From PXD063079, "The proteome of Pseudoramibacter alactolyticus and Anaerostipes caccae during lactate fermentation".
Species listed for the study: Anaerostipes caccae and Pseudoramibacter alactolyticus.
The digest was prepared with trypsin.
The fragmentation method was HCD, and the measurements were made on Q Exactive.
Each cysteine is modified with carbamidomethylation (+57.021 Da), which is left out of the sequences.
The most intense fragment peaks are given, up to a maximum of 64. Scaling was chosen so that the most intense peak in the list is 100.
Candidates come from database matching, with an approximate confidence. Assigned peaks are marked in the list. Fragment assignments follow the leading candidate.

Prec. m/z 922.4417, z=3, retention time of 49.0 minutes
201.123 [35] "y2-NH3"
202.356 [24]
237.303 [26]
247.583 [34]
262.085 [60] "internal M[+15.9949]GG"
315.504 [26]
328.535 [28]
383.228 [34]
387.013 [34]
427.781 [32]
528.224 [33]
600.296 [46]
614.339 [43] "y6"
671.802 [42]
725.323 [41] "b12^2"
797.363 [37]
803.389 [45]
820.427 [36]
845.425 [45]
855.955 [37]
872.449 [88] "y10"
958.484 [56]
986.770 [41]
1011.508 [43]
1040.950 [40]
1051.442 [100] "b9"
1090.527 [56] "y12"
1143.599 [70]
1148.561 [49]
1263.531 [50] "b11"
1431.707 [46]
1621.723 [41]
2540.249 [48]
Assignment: GAEVM[+15.9949]RDFEPDWIIAM[+15.9949]GGGSPIDAAK
Est. probability: 60%
Alternative assignments: none of these, probability 40%
Precursor neutral mass: 2764.303 Da